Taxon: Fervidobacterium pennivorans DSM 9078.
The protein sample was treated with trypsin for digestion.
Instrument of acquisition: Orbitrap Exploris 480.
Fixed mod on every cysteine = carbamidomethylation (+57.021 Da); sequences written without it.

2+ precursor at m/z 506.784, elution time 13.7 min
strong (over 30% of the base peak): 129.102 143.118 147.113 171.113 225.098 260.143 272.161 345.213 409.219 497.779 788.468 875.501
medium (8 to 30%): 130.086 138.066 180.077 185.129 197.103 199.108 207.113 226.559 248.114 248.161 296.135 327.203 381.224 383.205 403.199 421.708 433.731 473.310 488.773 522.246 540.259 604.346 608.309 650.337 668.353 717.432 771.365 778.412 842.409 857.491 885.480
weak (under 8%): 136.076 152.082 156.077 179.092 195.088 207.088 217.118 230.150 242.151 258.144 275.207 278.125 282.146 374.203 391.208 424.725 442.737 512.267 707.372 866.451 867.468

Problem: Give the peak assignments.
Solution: y1 +K 147.113, y2 +T 248.161, y3 +P 345.213, y4 +K 473.310, y5 +M 604.346, y6 +I 717.432, y7 +A 788.468, y8 +S 875.501, b2 +HS 225.098, b3 +A 296.135, b4 +I 409.219, b5 +M 540.259, b6 +K 668.353, b7++ +P 383.205, b8 +T 866.451, b8++ 433.731, y1-H2O 129.102, y1-NH3 130.086, y2-H2O 230.150, y3-H2O 327.203, y8-H2O 857.491, b2-H2O 207.088, b3-H2O 278.125, b4-H2O 391.208, b5-H2O 522.246, b6-H2O 650.337, b7-H2O++ 374.203, b8-H2O++ 424.725, a2 197.103, a4 381.224, a5 512.267, precursor-H2O++ 497.779, AI internal 185.129, PT internal 199.108, MK internal 260.143, SAI internal 272.161, SAIM internal 403.199

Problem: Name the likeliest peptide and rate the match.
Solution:
  HSAIMKPTK | confident
Another precursor seems to contribute: AVAYAM[Oxidation]DKK, 2+, precursor 506.76. Ions: b2 171.113, b3 242.151, y2 275.207, y5 608.309, y6 771.365, y7 842.409